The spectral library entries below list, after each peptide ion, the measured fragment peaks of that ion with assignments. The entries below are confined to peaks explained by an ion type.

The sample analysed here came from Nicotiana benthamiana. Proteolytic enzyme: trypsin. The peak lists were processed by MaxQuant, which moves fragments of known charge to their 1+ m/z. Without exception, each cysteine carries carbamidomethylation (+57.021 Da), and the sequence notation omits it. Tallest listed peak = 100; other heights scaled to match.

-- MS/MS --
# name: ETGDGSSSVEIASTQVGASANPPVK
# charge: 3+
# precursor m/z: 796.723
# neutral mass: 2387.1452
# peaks
101.071 [5] Imm-Q, 102.055 [3] a1+, 129.102 [6] y1-H2O+, 147.113 [6] y1+, 159.077 [3] internal TG,
203.103 [3] a2+, 212.103 [4] internal NP, 213.087 [3] b2-H2O+, 230.077 [2] internal GDG, 230.113 [7] internal TQ,
231.098 [3] b2+, 317.146 [3] internal STQ, 343.234 [3] y3+, 385.135 [3] b4-H2O+, 440.286 [48] y4+,
442.158 [3] b5-H2O+, 525.291 [3] y11-H2O++, 529.186 [3] b6-H2O+, 554.330 [5] y5+, 625.366 [7] y6+,
712.398 [20] y7+, 783.434 [15] y8+, 802.320 [6] b9-H2O+, 820.331 [5] b9+, 840.456 [100] y9+,
931.355 [5] b10-H2O+, 939.525 [34] y10+, 949.373 [26] b10+, 1044.447 [6] b11-H2O+, 1050.552 [3] y11-NH3+,
1062.457 [25] b11+, 1067.583 [7] y11+, 1115.491 [7] b12-H2O+, 1133.494 [22] b12+, 1168.634 [4] y12+,
1202.517 [4] b13-H2O+, 1255.664 [5] y13+, 1303.570 [4] b14-H2O+
Match confidence: confident